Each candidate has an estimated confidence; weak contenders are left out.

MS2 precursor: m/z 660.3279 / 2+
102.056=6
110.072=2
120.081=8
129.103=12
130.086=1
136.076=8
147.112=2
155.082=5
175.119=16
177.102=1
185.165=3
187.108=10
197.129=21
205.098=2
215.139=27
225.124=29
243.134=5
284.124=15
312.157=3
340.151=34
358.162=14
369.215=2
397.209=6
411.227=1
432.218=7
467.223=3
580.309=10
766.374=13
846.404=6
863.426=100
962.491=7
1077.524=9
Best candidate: ELDVPGEIYER
Reliability: 50%
Other candidates: EIDVPGEIYER (confidence 50%)
Precursor neutral mass: 1318.641 Da
Fragment matches, assuming the first: 863.43: y7; 340.15: b3-H2O; 225.12: b2-H2O; 215.14: a2; 197.13: int. VP; 175.12: y1; 284.12: int. PGE; 358.16: b3; 766.37: y6; 580.31: y4; 1077.52: y9; 136.08: Imm-Y; 432.22: y7 2+; 962.49: y8; 102.06: a1; 397.21: int. PGEI; 846.40: y7-NH3; 243.13: b2; 155.08: int. PG; 312.16: int. DVP; 467.22: y3

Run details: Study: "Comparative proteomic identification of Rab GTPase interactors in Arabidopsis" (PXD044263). Taxonomy: Arabidopsis thaliana. The sample: strain: Col-0; material: roots; treatment: naphthyl acetic acid; dose: 5 µM; time: 3 days after treatment (17 days growth); medium: 0.3x Murashige and Skoog, 1% sucrose, liquid; extract: anti-GFP co-immunoprecipitation of crosslinked microsomes. The peptides come from proteins digested with trypsin. Mass spectrometer: Q Exactive.